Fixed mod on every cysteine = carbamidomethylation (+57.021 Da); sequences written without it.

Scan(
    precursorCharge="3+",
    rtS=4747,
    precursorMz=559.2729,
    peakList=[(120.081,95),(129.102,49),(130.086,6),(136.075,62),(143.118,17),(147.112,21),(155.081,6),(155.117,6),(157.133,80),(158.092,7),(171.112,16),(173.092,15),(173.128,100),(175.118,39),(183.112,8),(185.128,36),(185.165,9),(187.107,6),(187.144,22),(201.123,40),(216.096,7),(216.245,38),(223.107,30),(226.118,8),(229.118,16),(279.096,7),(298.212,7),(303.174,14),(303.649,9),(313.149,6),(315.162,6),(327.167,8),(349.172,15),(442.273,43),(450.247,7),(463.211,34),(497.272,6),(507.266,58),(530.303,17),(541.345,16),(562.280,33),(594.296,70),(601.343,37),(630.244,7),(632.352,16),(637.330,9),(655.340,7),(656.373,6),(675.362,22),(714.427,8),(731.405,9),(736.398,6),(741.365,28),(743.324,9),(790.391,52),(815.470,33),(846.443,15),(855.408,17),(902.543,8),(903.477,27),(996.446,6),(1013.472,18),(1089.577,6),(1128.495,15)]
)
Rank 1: AIISYDGTNFSGFQR (very high)
Elemental formula: C75H110N20O24 | Mass error: -2.0 ppm | Matched intensity: 38% | Protein match: tRNA pseudouridine synthase A (truA, Q8DWH1) | Residues: 6-20 | Organism: Streptococcus mutans | Precursor neutral mass: 1674.797 Da | Order taken from the database: A1-I2, S4-Y5, G7-T8
Peaks accounted for: 120.081 [imm. F] | 136.075 [imm. Y] | 157.133 [a2] | 158.092 [y1-NH3] | 175.118 [y1] | 185.128 [b2] | 298.212 [b3] | 303.174 [y2] | 450.247 [y3] | 507.266 [y4] | 594.296 [y5] | 741.365 [y6] | 855.408 [y7] | 996.446 [y9-NH3] | 1013.472 [y9] | 1128.495 [y10]
Another precursor seems to contribute: VATAATASVLDIVNSDK, charge 3, m/z 558.97; its peaks: 147.112 [y1] | 171.112 [b2] | 349.172 [y3] | 463.211 [y4] | 562.280 [y5] | 675.362 [y6] | 790.391 [y7] | 903.477 [y8] | 1089.577 [y10]

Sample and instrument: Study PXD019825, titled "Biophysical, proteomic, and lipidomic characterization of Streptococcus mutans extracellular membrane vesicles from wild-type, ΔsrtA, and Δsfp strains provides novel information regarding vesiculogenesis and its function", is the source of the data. Sample species: Streptococcus mutans serotype C. Experimental condition: material: cytoplasmic membrane; medium: Terleckyj defined medium; genotype: srtA deletion. Protease for the digest: trypsin. The experiment used Q Exactive HF as its mass spectrometer.